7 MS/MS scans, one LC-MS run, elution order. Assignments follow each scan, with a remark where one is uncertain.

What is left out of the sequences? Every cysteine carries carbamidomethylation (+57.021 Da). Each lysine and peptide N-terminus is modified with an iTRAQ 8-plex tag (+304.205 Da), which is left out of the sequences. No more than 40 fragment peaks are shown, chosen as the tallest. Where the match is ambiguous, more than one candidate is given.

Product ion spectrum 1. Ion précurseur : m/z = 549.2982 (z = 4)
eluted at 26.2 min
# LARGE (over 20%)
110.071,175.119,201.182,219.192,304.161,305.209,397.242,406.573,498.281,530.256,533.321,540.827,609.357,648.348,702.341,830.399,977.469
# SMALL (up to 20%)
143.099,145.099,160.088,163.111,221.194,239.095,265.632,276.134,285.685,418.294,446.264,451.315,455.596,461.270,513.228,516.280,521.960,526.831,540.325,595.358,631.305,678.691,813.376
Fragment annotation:
175.119: y1
304.161: y2
530.256: y4
265.632: y4(2+)
631.305: y5
702.341: y6
830.399: y7
977.469: y8
516.280: y10(3+)
418.294: b1
533.321: b2
648.348: b3
540.827: b4(2+)
609.357: b5(2+)
406.573: b5(3+)
455.596: b6(3+)
498.281: b7(3+)
521.960: b8(3+)
513.228: y4-NH3
813.376: y7-NH3
276.134: int FQ
110.071: immonium H
305.209: tag ion
Suggested sequence: IDDKHFQATPEER
Estimated probability: 99%
Elemental formula: C82[13C]14H152N26[15N]2O30
Calculated mass: 2193.1640 Da
Intensity explained: 74%
Protein's organism: Penaeus vannamei
Precursor neutral mass: 2193.164 Da

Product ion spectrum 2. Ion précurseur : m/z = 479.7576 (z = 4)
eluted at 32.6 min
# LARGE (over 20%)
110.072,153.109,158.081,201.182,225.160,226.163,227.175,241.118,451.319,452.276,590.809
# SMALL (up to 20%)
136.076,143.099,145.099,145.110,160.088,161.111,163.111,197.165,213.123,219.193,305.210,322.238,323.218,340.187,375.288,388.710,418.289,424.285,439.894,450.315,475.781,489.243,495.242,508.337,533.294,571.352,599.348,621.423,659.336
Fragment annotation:
451.319: y1
226.163: y1(2+)
475.781: y5(2+)
533.294: y6(2+)
590.809: y7(2+)
659.336: y8(2+)
439.894: y8(3+)
452.276: b1
599.348: b2
489.243: b9(3+)
424.285: a1
571.352: a2
110.072: immonium H
305.210: tag ion
Suggested sequence: FFHDDDRLDK
Estimated probability: 99%
Elemental formula: C72[13C]14H130N22[15N]2O25
Calculated mass: 1915.0049 Da
Intensity explained: 46%
Protein's organism: Penaeus vannamei
Precursor neutral mass: 1915.001 Da

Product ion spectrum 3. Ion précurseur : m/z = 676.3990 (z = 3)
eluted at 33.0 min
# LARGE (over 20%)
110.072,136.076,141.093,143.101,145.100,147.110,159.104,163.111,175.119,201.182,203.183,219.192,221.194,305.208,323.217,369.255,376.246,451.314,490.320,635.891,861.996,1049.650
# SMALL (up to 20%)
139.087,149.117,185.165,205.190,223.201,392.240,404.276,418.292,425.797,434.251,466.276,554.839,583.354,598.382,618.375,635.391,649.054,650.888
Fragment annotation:
451.314: y1
598.382: y2
369.255: b1(2+)
425.797: b2(2+)
490.320: b3(2+)
554.839: b4(2+)
583.354: b5(2+)
136.076: immonium Y
305.208: tag ion
Suggested sequence: KIEEGYTFK
Estimated probability: 99%
Elemental formula: C73[13C]21H151N20[15N]3O25
Calculated mass: 2026.1867 Da
Intensity explained: 23%
Protein's organism: Penaeus vannamei
Precursor neutral mass: 2026.175 Da

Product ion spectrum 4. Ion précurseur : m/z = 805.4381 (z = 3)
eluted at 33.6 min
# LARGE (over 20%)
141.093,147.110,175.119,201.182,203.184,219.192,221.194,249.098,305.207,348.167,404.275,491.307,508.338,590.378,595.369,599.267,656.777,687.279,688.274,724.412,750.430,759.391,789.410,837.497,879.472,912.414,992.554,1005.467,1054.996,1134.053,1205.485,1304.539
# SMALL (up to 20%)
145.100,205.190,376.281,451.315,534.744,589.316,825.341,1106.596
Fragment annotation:
451.315: y1
508.338: y2
595.369: y3
724.412: y4
837.497: y5
750.430: b5
879.472: b6
992.554: b7
1106.596: b8
491.307: y2-NH3
Suggested sequence: TSTGVEINAGGTNALESGK
Estimated probability: 99%
Elemental formula: C87[13C]14H172N28[15N]2O37
Calculated mass: 2413.2910 Da
Intensity explained: 25%
Precursor neutral mass: 2413.292 Da

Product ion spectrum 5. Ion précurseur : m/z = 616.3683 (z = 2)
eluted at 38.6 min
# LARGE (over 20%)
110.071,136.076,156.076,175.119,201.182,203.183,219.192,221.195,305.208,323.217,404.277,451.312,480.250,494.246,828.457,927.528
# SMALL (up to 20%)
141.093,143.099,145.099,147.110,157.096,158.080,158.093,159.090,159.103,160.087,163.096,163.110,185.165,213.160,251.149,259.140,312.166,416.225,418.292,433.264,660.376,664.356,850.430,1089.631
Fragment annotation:
175.119: y1
416.225: y4
828.457: y8
404.277: b1
158.093: y1-NH3
312.166: y3-NH3
Suggested sequence: VAELVSPGR
Estimated probability: 90%
Elemental formula: C47[13C]7H94N15[15N]O16
Calculated mass: 1230.7239 Da
Intensity explained: 16%
Protein's organism: Penaeus vannamei
Precursor neutral mass: 1230.722 Da

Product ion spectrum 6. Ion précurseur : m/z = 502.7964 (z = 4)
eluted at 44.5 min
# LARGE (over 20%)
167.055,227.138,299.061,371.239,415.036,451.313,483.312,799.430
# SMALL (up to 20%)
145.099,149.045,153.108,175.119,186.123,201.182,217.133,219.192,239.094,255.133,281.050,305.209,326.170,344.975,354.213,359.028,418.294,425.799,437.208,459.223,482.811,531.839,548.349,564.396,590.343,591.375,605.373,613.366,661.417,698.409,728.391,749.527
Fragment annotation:
175.119: y1
371.239: y3
186.123: y3(2+)
613.366: y5
728.391: y6
799.430: y7
418.294: b1
425.799: b2(2+)
483.312: b3(2+)
531.839: b4(2+)
605.373: b5(2+)
698.409: b7(2+)
354.213: y3-NH3
Suggested sequence: LKDPFADELPVR
Estimated probability: 99%
Elemental formula: C78[13C]14H150N22[15N]2O25
Calculated mass: 2007.1614 Da
Intensity explained: 41%
Protein's organism: Penaeus vannamei
Precursor neutral mass: 2007.156 Da

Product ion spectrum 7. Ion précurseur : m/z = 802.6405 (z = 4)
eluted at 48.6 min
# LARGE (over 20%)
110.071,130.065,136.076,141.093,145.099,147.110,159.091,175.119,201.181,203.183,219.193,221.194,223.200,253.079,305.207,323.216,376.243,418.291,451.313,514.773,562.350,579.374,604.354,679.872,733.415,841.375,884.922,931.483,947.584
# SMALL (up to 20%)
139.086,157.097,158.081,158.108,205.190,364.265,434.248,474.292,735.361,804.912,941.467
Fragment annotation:
175.119: y1
735.361: y7
931.483: y9
514.773: y10(2+)
110.071: immonium H
159.091: immonium W
Suggested sequence: SSVWDVMEAHADFTGGANPPVSSSTPTR
Estimated probability: 60%
Alternatives: none of these - 40%
Precursor neutral mass: 3206.533 Da

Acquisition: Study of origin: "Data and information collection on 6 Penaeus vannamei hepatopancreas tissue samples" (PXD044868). organism=Penaeus vannamei. Protease: trypsin. For these measurements the instrument was Q Exactive HF.